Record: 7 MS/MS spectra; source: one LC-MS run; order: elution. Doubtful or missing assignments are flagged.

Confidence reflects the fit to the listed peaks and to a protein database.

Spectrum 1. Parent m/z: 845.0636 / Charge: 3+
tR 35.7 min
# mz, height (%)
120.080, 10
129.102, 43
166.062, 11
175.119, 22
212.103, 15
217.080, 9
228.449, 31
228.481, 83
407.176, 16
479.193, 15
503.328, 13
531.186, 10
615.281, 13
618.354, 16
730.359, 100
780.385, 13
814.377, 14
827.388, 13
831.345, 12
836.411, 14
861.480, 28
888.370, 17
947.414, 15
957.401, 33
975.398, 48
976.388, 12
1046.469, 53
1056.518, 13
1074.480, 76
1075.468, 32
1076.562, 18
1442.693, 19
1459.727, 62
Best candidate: RDEDVSEGSVPNGDSQSGVDSLRK, probability 0.90
Modifications: none
Formula: C100H165N33O44
Calculated mass: 2532.1688 Da
Backbone bonds with an ion: 9 of 23
Protein's organism: Homo sapiens
Matched peaks: y1-H2O+ at 129.102, internal PN at 212.103, internal SE at 217.080, b7-H2O++ at 407.176, b9-H2O++ at 479.193, y4+ at 503.328, b5+ at 615.281, y5+ at 618.354, y14++ at 730.359, b7+ at 831.345, y8+ at 861.480, b8+ at 888.370, b9-H2O+ at 957.401, b9+ at 975.398, a10+ at 1046.469, b10+ at 1074.480, y10+ at 1076.562, y14-NH3+ at 1442.693, y14+ at 1459.727

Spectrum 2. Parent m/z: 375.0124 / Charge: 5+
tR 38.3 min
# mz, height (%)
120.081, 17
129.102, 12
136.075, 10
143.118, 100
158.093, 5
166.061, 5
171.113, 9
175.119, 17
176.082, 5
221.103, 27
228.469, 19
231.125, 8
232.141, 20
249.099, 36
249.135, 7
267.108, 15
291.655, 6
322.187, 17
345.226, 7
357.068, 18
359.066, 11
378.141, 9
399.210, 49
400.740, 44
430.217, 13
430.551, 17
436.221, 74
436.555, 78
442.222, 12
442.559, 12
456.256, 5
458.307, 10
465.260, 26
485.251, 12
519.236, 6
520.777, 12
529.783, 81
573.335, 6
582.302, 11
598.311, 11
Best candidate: KHPDFPKKPLTPYFR, probability 0.90
Modifications: none
Formula: C91H135N23O20
Calculated mass: 1870.0254 Da
Backbone bonds with an ion: 4 of 14
Protein's organism: Homo sapiens
Matched peaks: immonium F at 120.081, immonium Y at 136.075, y1-NH3+ at 158.093, y1+ at 175.119, b2-NH3+ at 249.135, y4++ at 291.655, y2+ at 322.187, y3+ at 485.251, y4+ at 582.302

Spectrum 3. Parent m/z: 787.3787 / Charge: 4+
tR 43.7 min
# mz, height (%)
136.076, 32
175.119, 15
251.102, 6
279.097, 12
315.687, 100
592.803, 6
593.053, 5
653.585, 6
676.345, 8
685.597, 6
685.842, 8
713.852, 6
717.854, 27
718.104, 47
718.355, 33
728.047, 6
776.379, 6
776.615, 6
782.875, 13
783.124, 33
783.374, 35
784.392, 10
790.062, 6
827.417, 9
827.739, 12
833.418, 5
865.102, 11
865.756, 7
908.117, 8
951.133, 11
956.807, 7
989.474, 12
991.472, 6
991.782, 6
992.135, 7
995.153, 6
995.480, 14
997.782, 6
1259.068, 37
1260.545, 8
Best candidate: YDEELEGERPHSFRLEQGGTADGLRER, probability 0.60; else other, probability 0.40
Matched peaks: immonium Y at 136.076, y1+ at 175.119, a2+ at 251.102, b2+ at 279.097, y5++ at 315.687, y24++++ at 685.597, y24++++ isotope at 685.842, y25++++ at 717.854, y25++++ isotope at 718.104, y25++++ 2nd isotope at 718.355, y19+++ at 728.047, precursor-H2O++++ at 782.875, precursor-NH3++++ at 783.124, precursor-NH3++++ isotope at 783.374, y21+++ at 790.062, y25+++ at 956.807, b26+++ at 991.472, y26+++ at 995.153, y26+++ isotope at 995.480, b22++ at 1259.068

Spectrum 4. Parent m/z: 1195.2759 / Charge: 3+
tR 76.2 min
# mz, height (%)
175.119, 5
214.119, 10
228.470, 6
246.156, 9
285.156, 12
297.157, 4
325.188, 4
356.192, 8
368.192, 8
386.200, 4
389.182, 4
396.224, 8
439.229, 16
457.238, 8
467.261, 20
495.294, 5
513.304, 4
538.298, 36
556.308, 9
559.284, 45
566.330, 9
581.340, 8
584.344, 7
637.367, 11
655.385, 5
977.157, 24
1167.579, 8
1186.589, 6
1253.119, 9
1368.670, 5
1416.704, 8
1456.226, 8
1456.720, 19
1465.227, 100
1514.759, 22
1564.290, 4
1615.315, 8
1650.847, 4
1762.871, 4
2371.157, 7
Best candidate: AAAAATVVPPMVGGPPFVGPVGFGPGDRSHLDSPEAR, probability 0.90
Modifications: none
Formula: C160H247N45O47S
Calculated mass: 3582.8042 Da
Backbone bonds with an ion: 12 of 36
Protein's organism: Homo sapiens
Matched peaks: y1+ at 175.119, b3+ at 214.119, y2+ at 246.156, b4+ at 285.156, b5+ at 356.192, b6-H2O+ at 439.229, b6+ at 457.238, b7-H2O+ at 538.298, b7+ at 556.308, y5+ at 559.284, b8-H2O+ at 637.367, y10+ at 1167.579, y25++ at 1253.119, y28++ at 1416.704, y29-H2O++ at 1456.226, y29-NH3++ at 1456.720, y29++ at 1465.227, y30++ at 1514.759, y31++ at 1564.290

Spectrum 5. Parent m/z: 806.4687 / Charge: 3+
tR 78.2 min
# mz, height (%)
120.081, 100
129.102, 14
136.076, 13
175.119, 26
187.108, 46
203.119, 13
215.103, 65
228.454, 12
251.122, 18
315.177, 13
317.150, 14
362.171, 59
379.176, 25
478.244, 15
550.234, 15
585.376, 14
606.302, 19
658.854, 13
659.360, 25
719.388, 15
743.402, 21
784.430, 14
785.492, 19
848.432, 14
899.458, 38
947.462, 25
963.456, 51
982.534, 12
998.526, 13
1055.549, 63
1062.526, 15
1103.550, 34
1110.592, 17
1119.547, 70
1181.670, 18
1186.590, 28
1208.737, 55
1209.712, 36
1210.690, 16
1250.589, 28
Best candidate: ESLRGSIPAAQVPVQVSIPSLIR, probability 0.90
Modifications: none
Formula: C107H185N31O32
Calculated mass: 2416.3802 Da
Backbone bonds with an ion: 7 of 22
Protein's organism: Homo sapiens
Matched peaks: y1+ at 175.119, y5+ at 585.376, b7+ at 743.402, y7+ at 785.492, b10+ at 982.534, b11+ at 1110.592, y11+ at 1208.737

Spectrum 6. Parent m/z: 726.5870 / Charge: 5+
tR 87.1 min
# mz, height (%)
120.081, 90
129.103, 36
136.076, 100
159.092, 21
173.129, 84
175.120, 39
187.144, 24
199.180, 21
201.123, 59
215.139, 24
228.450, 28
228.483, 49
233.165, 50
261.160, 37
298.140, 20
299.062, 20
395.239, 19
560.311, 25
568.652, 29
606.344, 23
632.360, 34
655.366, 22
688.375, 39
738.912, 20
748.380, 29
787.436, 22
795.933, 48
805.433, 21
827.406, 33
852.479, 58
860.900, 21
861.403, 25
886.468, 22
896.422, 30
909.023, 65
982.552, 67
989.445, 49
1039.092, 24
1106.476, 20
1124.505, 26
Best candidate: EGQPREYYTLDSILFLLNNVHLSHPVYVRR, probability 0.90
Modifications: none
Formula: C166H254N46O46
Calculated mass: 3627.8950 Da
Backbone bonds with an ion: 10 of 29
Protein's organism: Homo sapiens
Matched peaks: immonium F at 120.081, immonium Y at 136.076, internal SI-CO at 173.129, y1+ at 175.120, internal TL-CO at 187.144, internal SI at 201.123, internal TL at 215.139, internal LF-CO at 233.165, internal LF at 261.160, y6++ at 395.239, y14+++ at 568.652, y15+++ at 606.344, y10++ at 632.360, y16+++ at 655.366, y12++ at 738.912, y13-NH3++ at 787.436, y13++ at 795.933, y14++ at 852.479, y15++ at 909.023, y16++ at 982.552, y17++ at 1039.092, b9-H2O+ at 1106.476, b9+ at 1124.505

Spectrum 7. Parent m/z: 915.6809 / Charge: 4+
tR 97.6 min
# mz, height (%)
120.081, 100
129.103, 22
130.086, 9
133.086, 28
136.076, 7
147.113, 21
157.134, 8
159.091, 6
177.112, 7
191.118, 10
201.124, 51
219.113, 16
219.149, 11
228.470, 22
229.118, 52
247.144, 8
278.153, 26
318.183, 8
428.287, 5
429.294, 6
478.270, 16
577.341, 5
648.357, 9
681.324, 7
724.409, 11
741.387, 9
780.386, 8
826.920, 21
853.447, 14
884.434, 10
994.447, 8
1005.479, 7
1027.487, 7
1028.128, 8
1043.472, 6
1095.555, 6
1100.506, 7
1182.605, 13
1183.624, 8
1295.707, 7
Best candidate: VELSDHVCDVVFALFDCDGNGELSNKEFVSIMK, probability 0.90
Modifications: none
Formula: C160H247N39O53S3
Calculated mass: 3658.6994 Da
Backbone bonds with an ion: 13 of 32
Protein's organism: Homo sapiens
Matched peaks: immonium F at 120.081, y1-H2O+ at 129.103, y1-NH3+ at 130.086, y1+ at 147.113, internal FA-CO at 191.118, a2+ at 201.124, internal FA at 219.113, internal VF-CO at 219.149, b2+ at 229.118, internal VF at 247.144, y2+ at 278.153, internal VFA at 318.183, y4+ at 478.270, y5+ at 577.341, y11++ at 648.357, b6+ at 681.324, y6+ at 724.409, y13++ at 741.387, b7+ at 780.386, y15++ at 826.920, y7+ at 853.447, y16++ at 884.434, y11+ at 1295.707

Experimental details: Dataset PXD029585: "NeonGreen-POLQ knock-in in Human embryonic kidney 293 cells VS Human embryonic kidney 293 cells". The biological material was derived from Homo sapiens. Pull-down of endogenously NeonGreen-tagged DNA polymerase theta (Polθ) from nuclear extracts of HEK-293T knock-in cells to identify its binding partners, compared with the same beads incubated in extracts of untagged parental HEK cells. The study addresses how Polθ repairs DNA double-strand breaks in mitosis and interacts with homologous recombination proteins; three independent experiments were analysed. Conditions of this sample: strain: HEK-293T; material: nuclear extract; extract: mNeonGreen-Trap immunoprecipitation. Digestion of the proteins employed trypsin. Fragmentation: HCD; instrument: Orbitrap Exploris 480.